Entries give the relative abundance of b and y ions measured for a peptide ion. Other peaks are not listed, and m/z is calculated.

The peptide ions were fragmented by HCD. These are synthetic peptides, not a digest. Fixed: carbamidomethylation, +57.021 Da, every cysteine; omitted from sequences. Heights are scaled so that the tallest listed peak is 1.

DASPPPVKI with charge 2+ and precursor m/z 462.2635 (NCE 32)
> 132.1019: 0.06 = y1
> 187.0713: 0.53 = b2
> 260.1969: 0.14 = y2
> 274.1034: 0.12 = b3
> 277.1891: 0.14 = y5 2+
> 325.7154: 0.36 = y6 2+
> 359.2653: 0.01 = y3
> 369.2314: 0.02 = y7 2+
> 456.3181: 0.19 = y4
> 553.3708: 1.00 = y5
> 650.4236: 0.58 = y6
> 737.4556: 0.15 = y7

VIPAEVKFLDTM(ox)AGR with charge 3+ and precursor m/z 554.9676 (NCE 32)
> 175.1190: 0.08 = y1
> 213.1598: 0.52 = b2
> 232.1404: 0.08 = y2
> 276.1339: 0.06 = y5 2+
> 303.1775: 0.19 = y3
> 390.1895: 0.02 = y7 2+
> 450.2129: 0.15 = y4
> 463.7237: 0.02 = y8 2+
> 527.7711: 0.31 = y9 2+
> 551.2606: 0.40 = y5
> 577.3054: 0.25 = y10 2+
> 641.8267: 0.31 = y11 2+
> 666.2875: 0.44 = y6
> 677.3452: 0.73 = y12 2+
> 716.3812: 0.04 = b13 2+
> 725.8716: 1.00 = y13 2+
> 779.3716: 0.35 = y7
> 926.4400: 0.50 = y8
> 1054.5350: 0.23 = y9
> 1153.6034: 0.06 = y10

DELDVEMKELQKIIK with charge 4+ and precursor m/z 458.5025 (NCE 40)
> 147.1128: 1.00 = y1
> 187.1441: 0.15 = y3 2+
> 245.0768: 0.52 = b2
> 260.1969: 0.56 = y2
> 373.2809: 0.16 = y3
> 500.3317: 0.14 = y8 2+
> 501.3759: 0.18 = y4
> 565.8519: 0.10 = y9 2+
> 630.3732: 0.16 = y10 2+
> 679.9074: 0.15 = y11 2+
> 737.4209: 0.16 = y12 2+
> 742.5186: 0.14 = y6
> 871.5612: 0.30 = y7

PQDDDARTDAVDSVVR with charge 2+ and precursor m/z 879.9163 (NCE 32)
> 175.1190: 0.34 = y1
> 226.1186: 0.09 = b2
> 274.1874: 0.03 = y2
> 341.1456: 0.02 = b3
> 460.2878: 0.91 = y4
> 559.3016: 0.03 = y10 2+
> 571.1995: 0.07 = b5
> 575.3148: 0.05 = y5
> 594.8202: 1.00 = y11 2+
> 650.2760: 0.07 = b12 2+
> 652.3337: 0.39 = y12 2+
> 674.3832: 0.03 = y6
> 693.7921: 0.09 = b13 2+
> 709.8472: 0.45 = y13 2+
> 745.4203: 0.37 = y7
> 767.3606: 0.07 = y14 2+
> 798.3376: 0.03 = b7
> 831.3899: 0.05 = y15 2+
> 860.4472: 0.08 = y8
> 961.4949: 0.11 = y9
> 1014.4123: 0.22 = b9
> 1085.4495: 0.03 = b10
> 1184.5178: 0.03 = b11
> 1188.6332: 0.03 = y11
> 1299.5448: 0.49 = b12
> 1485.6453: 0.04 = b14
> 1584.7136: 0.07 = b15

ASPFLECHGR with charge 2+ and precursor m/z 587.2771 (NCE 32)
> 159.0764: 0.04 = b2
> 175.1190: 0.03 = y1
> 232.1404: 0.04 = y2
> 369.1993: 0.04 = y3
> 386.1819: 0.06 = y6 2+
> 403.1976: 0.02 = b4
> 459.7162: 0.10 = y7 2+
> 508.2426: 1.00 = y8 2+
> 529.2300: 0.14 = y4
> 551.7585: 0.11 = y9 2+
> 658.2726: 0.28 = y5
> 771.3566: 0.37 = y6
> 918.4250: 0.20 = y7
> 1015.4778: 0.13 = y8

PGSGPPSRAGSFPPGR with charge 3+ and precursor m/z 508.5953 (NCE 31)
> 155.0815: 0.16 = b2
> 175.1190: 0.01 = y1
> 242.1135: 0.05 = b3
> 299.1350: 0.02 = b4
> 329.1932: 0.02 = y3
> 426.2459: 0.06 = y4
> 549.7700: 0.02 = b12 2+
> 564.7991: 0.10 = y11 2+
> 613.3254: 0.24 = y12 2+
> 641.8362: 0.26 = y13 2+
> 685.3522: 0.47 = y14 2+
> 713.8629: 1.00 = y15 2+
> 788.4050: 0.02 = y8

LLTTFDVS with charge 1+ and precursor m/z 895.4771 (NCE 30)
> 205.1183: 0.14 = y2
> 227.1754: 1.00 = b2
> 328.2231: 0.58 = b3
> 429.2708: 0.17 = b4
> 691.3661: 0.38 = b6
> 790.4345: 0.14 = b7

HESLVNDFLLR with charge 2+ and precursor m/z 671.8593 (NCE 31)
> 175.1190: 0.13 = y1
> 267.1088: 0.69 = b2
> 288.2030: 0.02 = y2
> 354.1408: 0.09 = b3
> 401.2871: 0.02 = y3
> 467.2249: 0.07 = b4
> 548.3555: 0.23 = y4
> 566.2933: 0.06 = b5
> 680.3362: 0.02 = b6
> 777.4254: 0.22 = y6
> 795.3632: 0.06 = b7
> 876.4938: 0.21 = y7
> 942.4316: 0.02 = b8
> 989.5778: 0.17 = y8
> 1055.5156: 0.03 = b9
> 1076.6099: 1.00 = y9
> 1168.5997: 0.02 = b10
> 1205.6525: 0.46 = y10

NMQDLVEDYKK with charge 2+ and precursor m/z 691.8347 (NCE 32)
> 147.1128: 0.67 = y1
> 246.0907: 0.28 = b2
> 275.2078: 0.15 = y2
> 374.1493: 0.14 = b3
> 438.2711: 0.31 = y3
> 489.1762: 0.23 = b4
> 553.2980: 0.18 = y4
> 569.2930: 0.17 = y9 2+
> 634.8132: 0.30 = y10 2+
> 682.3406: 0.57 = y5
> 781.4091: 0.57 = y6
> 894.4931: 0.31 = y7
> 1009.5201: 1.00 = y8
> 1137.5786: 0.84 = y9

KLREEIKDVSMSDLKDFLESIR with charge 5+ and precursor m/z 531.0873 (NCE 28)
> 175.1190: 0.30 = y1
> 188.1212: 0.04 = y3 2+
> 242.1863: 0.07 = b2
> 288.2030: 0.09 = y2
> 309.1845: 0.04 = y5 2+
> 375.2350: 0.67 = y3
> 385.2320: 0.13 = b6 2+
> 400.2312: 0.04 = b10 3+
> 443.9113: 0.06 = b11 3+
> 449.2794: 0.06 = b7 2+
> 472.9220: 0.04 = b12 3+
> 485.2500: 0.02 = y12 3+
> 504.2776: 1.00 = y4
> 506.7929: 0.11 = b8 2+
> 511.2643: 0.13 = b13 3+
> 514.2607: 0.02 = y13 3+
> 556.3271: 0.17 = b9 2+
> 560.8217: 0.28 = y9 2+
> 591.6573: 0.06 = b15 3+
> 599.8431: 0.22 = b10 2+
> 617.3617: 0.15 = y5
> 618.3351: 0.28 = y10 2+
> 629.9996: 0.17 = b16 3+
> 656.3726: 0.06 = b5
> 661.8512: 0.70 = y11 2+
> 665.3634: 0.15 = b11 2+
> 679.0225: 0.44 = b17 3+
> 708.8794: 0.09 = b12 2+
> 716.7172: 0.09 = b18 3+
> 727.3714: 0.20 = y12 2+
> 764.4301: 0.09 = y6
> 766.3929: 0.11 = b13 2+
> 770.8875: 0.09 = y13 2+
> 822.9349: 0.11 = b14 2+
> 879.4570: 0.15 = y7
> 941.9826: 0.04 = y16 2+

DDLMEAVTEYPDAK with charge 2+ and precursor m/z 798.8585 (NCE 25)
> 147.1128: 0.05 = y1
> 218.1499: 0.13 = y2
> 231.0612: 0.11 = b2
> 333.1768: 0.03 = y3
> 344.1452: 0.72 = b3
> 430.2296: 0.63 = y4
> 475.1857: 0.17 = b4
> 593.2930: 0.52 = y5
> 604.2283: 0.17 = b5
> 627.2896: 0.02 = y11 2+
> 675.2654: 0.35 = b6
> 722.3356: 0.19 = y6
> 774.3339: 0.16 = b7
> 823.3832: 1.00 = y7
> 875.3815: 0.07 = b8
> 922.4517: 0.56 = y8
> 993.4888: 0.68 = y9
> 1122.5314: 0.67 = y10
> 1167.4874: 0.03 = b10
> 1253.5718: 0.25 = y11